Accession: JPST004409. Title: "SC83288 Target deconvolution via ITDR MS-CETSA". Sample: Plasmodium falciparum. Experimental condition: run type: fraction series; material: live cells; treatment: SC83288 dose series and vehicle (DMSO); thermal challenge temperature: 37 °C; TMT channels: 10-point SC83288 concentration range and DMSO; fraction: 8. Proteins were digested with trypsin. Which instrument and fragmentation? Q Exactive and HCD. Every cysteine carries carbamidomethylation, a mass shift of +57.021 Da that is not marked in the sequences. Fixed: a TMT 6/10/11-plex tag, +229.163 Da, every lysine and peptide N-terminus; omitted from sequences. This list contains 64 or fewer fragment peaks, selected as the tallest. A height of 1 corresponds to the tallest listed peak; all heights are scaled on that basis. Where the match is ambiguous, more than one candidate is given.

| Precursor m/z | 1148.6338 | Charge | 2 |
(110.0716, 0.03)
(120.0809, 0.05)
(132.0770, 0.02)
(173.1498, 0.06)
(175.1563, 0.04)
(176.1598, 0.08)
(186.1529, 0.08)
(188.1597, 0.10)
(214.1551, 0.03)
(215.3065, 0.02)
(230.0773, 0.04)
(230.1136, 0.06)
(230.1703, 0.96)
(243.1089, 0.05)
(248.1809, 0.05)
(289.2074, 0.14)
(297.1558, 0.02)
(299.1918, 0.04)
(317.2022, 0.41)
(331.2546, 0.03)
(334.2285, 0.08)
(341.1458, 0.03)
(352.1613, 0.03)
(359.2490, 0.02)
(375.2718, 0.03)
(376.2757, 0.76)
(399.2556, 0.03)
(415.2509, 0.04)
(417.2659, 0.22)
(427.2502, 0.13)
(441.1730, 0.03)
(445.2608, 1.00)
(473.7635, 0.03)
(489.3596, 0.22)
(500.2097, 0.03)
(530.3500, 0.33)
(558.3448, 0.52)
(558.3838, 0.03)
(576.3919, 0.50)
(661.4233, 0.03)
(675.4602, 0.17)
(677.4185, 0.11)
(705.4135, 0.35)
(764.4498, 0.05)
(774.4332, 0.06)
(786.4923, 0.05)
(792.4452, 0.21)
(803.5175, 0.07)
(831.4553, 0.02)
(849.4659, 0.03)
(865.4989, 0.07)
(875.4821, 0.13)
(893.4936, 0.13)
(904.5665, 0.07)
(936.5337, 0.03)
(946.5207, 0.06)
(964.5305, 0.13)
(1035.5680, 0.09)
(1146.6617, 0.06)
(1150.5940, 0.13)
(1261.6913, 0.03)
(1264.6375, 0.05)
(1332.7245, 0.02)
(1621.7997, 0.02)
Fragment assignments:
- 376.2757: y1
- 489.3596: y2
- 576.3919: y3
- 675.4602: y4
- 803.5175: y5
- 904.5665: y6
- 1146.6617: y8
- 1261.6913: y9
- 1332.7245: y10
- 317.2022: b1
- 445.2608: b2
- 558.3448: b3
- 705.4135: b4
- 792.4452: b5
- 893.4936: b6
- 964.5305: b7
- 1035.5680: b8
- 1150.5940: b9
- 1264.6375: b10
- 1621.7997: b13
- 359.2490: y1-NH3
- 558.3838: y3-H2O
- 786.4923: y5-NH3
- 427.2502: b2-H2O
- 774.4332: b5-H2O
- 875.4821: b6-H2O
- 946.5207: b7-H2O
- 289.2074: a1
- 417.2659: a2
- 530.3500: a3
- 677.4185: a4
- 764.4498: a5
- 865.4989: a6
- 936.5337: a7
- 230.0773: int. DN
- 230.1136: int. QT
- 243.1089: int. NQ
- 120.0809: immonium F
- 230.1703: tag ion
Interpretation: SQIFSTAADNQTQVSIK (confidence 99%)
Modifications: only the fixed ones | Calculated mass: 2295.2476 Da | Matched intensity: 88% | Backbone bonds with an ion: 16 of 16 | From protein: Heat shock protein hsp70 homologue Pfhsp70-3 (pfhsp70-3, Q9GUX1) | Residues: 442-458 | Organism: Plasmodium falciparum | Order not shown by the fragments: none